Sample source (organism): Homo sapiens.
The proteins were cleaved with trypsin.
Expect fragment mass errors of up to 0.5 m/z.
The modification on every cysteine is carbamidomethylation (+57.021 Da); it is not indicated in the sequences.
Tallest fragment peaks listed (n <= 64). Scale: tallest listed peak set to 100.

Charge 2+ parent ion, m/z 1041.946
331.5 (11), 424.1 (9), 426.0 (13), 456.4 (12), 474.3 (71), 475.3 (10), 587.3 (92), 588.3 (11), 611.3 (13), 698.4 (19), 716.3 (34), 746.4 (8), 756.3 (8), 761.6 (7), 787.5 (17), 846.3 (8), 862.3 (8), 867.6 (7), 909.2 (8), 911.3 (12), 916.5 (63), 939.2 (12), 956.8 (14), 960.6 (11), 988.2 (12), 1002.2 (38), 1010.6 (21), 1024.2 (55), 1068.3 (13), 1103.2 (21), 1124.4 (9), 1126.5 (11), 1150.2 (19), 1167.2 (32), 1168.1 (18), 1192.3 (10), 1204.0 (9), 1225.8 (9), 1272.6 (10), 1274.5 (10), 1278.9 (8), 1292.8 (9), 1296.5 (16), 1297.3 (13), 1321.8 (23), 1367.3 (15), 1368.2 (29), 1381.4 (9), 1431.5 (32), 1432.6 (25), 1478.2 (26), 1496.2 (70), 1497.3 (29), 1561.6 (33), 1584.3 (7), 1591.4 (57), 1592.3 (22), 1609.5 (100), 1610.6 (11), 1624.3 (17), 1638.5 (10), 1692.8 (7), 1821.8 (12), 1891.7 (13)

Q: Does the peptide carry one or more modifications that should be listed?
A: Yes, oxidation on M2 and oxidation on M4.

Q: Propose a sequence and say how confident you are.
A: DM[Oxidation]LM[Oxidation]EGTEEVEAELPDSR
ID confidence: 99%

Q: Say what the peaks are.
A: y4 474.3 | y4 M+1 475.3 | y5 587.3 | y5 M+1 588.3 | y6-H2O 698.4 | y6 716.3 | y7 787.5 | a8 911.3 | y8 916.5 | b8 939.2 | b9 1068.3 | y10-H2O 1126.5 | b10 1167.2 | b10 M+1 1168.1 | b11 1296.5 | b11 M+1 1297.3 | b12 1367.3 | y13 1431.5 | y13 M+1 1432.6 | b14 1609.5 | b14 M+1 1610.6 | b16 1821.8

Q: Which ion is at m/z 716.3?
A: For m/z 716.3, the assignment is y6: the last 6 residues (ELPDSR), charge 1+.

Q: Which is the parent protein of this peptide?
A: Thyroid receptor-interacting protein 11 (TRIP11, Q15643), residues 36 to 53.